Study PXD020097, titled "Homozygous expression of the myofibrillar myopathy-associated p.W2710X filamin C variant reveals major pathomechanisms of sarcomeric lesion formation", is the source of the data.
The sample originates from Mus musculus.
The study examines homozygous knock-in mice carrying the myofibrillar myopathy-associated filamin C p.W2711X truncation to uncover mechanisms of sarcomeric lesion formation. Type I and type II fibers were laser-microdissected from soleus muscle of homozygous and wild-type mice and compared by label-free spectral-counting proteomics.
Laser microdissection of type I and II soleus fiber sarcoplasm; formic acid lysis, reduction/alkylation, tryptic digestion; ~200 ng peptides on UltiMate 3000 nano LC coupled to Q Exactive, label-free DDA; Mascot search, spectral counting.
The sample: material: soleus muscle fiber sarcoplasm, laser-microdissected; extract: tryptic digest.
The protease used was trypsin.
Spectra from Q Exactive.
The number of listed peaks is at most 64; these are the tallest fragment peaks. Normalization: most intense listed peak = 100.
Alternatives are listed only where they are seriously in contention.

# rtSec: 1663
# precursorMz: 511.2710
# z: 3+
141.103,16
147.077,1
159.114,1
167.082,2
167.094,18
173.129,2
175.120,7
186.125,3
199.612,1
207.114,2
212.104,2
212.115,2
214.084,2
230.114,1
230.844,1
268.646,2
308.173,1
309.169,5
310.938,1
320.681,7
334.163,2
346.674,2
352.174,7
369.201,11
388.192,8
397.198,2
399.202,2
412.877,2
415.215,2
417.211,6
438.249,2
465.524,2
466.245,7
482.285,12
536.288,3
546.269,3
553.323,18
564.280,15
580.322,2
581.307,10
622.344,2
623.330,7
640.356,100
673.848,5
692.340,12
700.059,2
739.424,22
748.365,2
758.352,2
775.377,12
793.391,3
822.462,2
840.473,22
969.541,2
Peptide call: IMPGLQVTGESFPR (strong)
Molecular formula: C68H110N18O20S
Monoisotopic mass: 1530.7864 Da
Error: +3.1 ppm
Explained intensity: 52%
Backbone bonds with an ion: 4 of 13
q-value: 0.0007
From protein: Uncharacterized protein (D730002M21Rik, Q3TP38)
Residues: 2-15
Protein's organism: Mus musculus
Measured neutral mass: 1530.791 Da
Peak labels: y1 = 175.120, y6^2 = 346.674, y7-H2O^2 = 388.192, y7^2 = 397.198, b6-H2O = 622.344, b6-NH3 = 623.330, b6 = 640.356, y6 = 692.340, b7 = 739.424, y7-H2O = 775.377, y7 = 793.391, b8-H2O = 822.462, b8 = 840.473